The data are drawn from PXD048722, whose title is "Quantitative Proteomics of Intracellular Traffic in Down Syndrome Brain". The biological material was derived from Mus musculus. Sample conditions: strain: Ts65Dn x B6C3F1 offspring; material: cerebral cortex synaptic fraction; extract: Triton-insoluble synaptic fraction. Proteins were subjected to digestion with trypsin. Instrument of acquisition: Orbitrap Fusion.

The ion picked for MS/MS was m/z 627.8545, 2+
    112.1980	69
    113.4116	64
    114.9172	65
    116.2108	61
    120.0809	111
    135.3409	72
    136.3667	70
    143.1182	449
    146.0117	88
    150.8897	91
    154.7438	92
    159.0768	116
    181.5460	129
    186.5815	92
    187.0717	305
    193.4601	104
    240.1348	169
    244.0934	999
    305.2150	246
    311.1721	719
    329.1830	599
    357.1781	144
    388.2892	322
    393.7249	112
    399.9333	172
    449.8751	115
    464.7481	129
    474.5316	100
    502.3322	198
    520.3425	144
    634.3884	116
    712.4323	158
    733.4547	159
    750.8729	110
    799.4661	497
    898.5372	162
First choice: ADGIVSK[+304.2071]NF
Est. probability: 99%
Next best: nothing close
Theoretical neutral mass: 1253.6940 Da
Intensity explained: 49%
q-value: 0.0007
Protein: Small ribosomal subunit protein eS21 (Rps21, Q9CQR2)
Location: 75-83
Protein's organism: Mus musculus
What each peak is:
244.09 → b(3)
329.18 → a(4)
799.47 → y(4)
187.07 → b(2)
305.22 → intact tag
898.54 → y(5)
733.45 → internal VSK[+304.2071]N
712.43 → y(3)
357.18 → b(4)
159.08 → a(2)
634.39 → internal SK[+304.2071]N
120.08 → F immonium